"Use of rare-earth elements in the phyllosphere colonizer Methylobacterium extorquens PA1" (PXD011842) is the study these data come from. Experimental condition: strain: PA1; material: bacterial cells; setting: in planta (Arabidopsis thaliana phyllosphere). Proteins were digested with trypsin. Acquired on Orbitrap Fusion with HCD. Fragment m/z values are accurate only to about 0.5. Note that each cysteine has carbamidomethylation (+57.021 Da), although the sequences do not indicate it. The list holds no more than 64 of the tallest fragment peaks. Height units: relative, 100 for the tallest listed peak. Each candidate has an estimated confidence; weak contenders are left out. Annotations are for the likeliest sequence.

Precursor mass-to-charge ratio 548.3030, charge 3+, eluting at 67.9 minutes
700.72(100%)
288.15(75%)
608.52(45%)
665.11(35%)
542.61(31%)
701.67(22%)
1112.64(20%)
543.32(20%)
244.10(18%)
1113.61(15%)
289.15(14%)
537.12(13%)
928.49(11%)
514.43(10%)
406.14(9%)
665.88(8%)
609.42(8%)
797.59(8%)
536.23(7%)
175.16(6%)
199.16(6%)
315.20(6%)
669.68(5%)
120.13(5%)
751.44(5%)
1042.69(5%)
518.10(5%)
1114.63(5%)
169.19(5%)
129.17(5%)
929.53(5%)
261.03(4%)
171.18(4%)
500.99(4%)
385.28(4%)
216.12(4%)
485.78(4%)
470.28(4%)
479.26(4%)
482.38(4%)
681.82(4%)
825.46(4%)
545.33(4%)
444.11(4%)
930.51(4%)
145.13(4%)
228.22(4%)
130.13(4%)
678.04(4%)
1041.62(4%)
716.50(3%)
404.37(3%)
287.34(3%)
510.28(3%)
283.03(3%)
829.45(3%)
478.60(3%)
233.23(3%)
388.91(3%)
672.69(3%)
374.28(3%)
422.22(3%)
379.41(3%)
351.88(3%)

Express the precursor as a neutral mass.
1641.887 Da, from (m/z − 1.00728) × 3.

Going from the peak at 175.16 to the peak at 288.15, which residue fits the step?
The match is leucine or isoleucine (L/I): gap 112.99, residue mass 113.08.

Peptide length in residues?
15 residues.

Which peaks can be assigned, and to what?
145.13 (b2); 175.16 (y1); 216.12 (a3); 244.10 (b3); 288.15 (y2); 315.20 (b4); 385.28 (y3-H2O); 406.14 (y10+++); 608.52 (y10++); 665.11 (y11++); 700.72 (y12++)

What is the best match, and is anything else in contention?
1. SGVALMEIVSRPDLR 99%

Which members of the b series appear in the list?
b2, b3 and b4.